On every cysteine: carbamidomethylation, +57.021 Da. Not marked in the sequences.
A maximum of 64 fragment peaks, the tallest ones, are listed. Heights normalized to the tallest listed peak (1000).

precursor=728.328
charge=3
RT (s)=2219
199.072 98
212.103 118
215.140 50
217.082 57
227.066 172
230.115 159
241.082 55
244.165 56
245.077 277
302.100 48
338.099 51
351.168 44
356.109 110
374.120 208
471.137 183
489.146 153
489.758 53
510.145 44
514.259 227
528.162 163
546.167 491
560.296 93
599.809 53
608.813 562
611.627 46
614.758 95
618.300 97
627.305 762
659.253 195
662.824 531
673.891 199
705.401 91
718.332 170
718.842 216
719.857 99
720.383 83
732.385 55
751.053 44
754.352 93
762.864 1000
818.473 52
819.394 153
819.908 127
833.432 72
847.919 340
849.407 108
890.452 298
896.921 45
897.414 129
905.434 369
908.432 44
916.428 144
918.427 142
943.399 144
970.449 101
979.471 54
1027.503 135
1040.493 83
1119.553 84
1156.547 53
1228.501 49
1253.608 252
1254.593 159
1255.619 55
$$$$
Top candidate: [Formyl]-SEEDGLAEAPEHGTTATFHR
Posterior probability: 0.65
Competing matches: S[Formyl]EEDGLAEAPEHGTTATFHR (prob. 0.25)
From protein: Proprotein convertase subtilisin/kexin type 9 (PCSK9, Q8NBP7)
Measured neutral mass: 2181.962 Da
Fragment assignments for the leading candidate: 217.08 = a2, 227.07 = b2-H2O, 245.08 = b2, 302.10 = internal-EDG, 356.11 = b3-H2O, 374.12 = b3, 471.14 = b4-H2O, 489.15 = b4, 514.26 = y9^2, 528.16 = b5-H2O, 546.17 = b5, 560.30 = y4, 618.30 = y11-H2O^2, 627.31 = y11^2, 659.25 = b6, 662.82 = y12^2, 718.33 = y13-H2O^2, 718.84 = y13-NH3^2, 732.39 = y6, 754.35 = y14-NH3^2, 762.86 = y14^2, 819.39 = y15^2, 833.43 = y7, 847.92 = y16^2, 890.45 = y8, 896.92 = y17-NH3^2, 905.43 = y17^2, 1027.50 = y9, 1156.55 = y10, 1253.61 = y11

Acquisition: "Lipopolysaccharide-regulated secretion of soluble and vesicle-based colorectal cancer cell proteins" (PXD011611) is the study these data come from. The material is from Homo sapiens. Sample details: health: colorectal cancer. Protein digestion was performed with trypsin. Fragmentation by HCD; spectra measured on Q Exactive.